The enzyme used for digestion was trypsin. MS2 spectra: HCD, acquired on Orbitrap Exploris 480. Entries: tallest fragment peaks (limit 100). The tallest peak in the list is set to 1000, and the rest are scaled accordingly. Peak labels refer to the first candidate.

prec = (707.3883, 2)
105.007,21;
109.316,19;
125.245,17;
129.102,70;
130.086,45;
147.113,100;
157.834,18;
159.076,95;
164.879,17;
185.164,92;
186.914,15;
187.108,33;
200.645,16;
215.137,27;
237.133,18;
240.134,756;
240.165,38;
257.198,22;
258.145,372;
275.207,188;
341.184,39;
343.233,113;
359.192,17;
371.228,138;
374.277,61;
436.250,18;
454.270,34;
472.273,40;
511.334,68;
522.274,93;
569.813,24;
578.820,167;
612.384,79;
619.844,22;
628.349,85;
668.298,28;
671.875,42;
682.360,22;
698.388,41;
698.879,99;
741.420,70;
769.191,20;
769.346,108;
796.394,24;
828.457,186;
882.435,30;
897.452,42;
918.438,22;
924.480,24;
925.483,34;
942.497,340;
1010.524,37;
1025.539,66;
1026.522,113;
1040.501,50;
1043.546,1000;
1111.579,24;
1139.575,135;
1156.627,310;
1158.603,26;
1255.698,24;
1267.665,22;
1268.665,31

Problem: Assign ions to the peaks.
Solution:
147.11 → y1+ +K
275.21 → y2+ +K
374.28 → y3+ +V
511.33 → y4+ +H
612.38 → y5+ +T
741.42 → y6+ +E
828.46 → y7+ +S
942.50 → y8+ +N
1043.55 → y9+ +T
522.27 → y9++
1156.63 → y10+ +I
578.82 → y10++
1255.70 → y11+ +V
628.35 → y11++
671.88 → y12++ +S
159.08 → b2+ +AS
258.15 → b3+ +V
371.23 → b4+ +I
472.27 → b5+ +T
1040.50 → b10+
1139.58 → b11+ +V
1267.67 → b12+ +K
129.10 → y1-H2O+
130.09 → y1-NH3+
257.20 → y2-H2O+
924.48 → y8-H2O+
925.48 → y8-NH3+
1025.54 → y9-H2O+
1026.52 → y9-NH3+
569.81 → y10-H2O++
619.84 → y11-NH3++
240.13 → b3-H2O+
454.27 → b5-H2O+
343.23 → a4+
1111.58 → a11+
698.39 → prec-H2O++
698.88 → prec-NH3++
187.11 → internal-SV
215.14 → internal-IT
237.13 → internal-HV
1268.67 → b12+ M+1

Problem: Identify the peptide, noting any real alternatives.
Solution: ASVITNSETHVKK
Assignment confidence: confident